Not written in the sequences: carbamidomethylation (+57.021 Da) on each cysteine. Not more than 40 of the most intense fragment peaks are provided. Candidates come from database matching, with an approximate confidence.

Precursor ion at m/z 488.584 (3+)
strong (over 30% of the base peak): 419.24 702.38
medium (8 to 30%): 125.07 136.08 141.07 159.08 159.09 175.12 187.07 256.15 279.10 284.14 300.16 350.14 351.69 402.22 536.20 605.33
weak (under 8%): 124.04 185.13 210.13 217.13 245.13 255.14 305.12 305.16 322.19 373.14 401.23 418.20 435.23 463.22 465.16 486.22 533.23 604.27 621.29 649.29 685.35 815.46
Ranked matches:
  GEYDALLPWPFR (very strong)
Elemental formula: C71H98N16O18 | Calculated mass: 1462.7245 Da | Explained intensity: 89% | Taxon: Homo sapiens
Fragment ions: immonium Y = 136.08 | a2 = 159.08 | immonium W = 159.09 | y1 = 175.12 | internal AL = 185.13 | b2 = 187.07 | y3 2+ = 210.13 | internal PF-CO = 217.13 | internal PF = 245.13 | internal PW-CO = 256.15 | internal YD = 279.10 | internal PW = 284.14 | internal DAL = 300.16 | y2-NH3 = 305.16 | y2 = 322.19 | b3 = 350.14 | y5 2+ = 351.69 | y3-H2O = 401.23 | y3-NH3 = 402.22 | y3 = 419.24 | internal YDAL = 463.22 | b4 = 465.16 | b5 = 536.20 | y4 = 605.33 | a6 = 621.29 | b6 = 649.29 | y5-NH3 = 685.35 | y5 = 702.38 | y6 = 815.46

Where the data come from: This sample is of Homo sapiens origin. Cleavage enzyme: trypsin. Fragment ions were generated by HCD.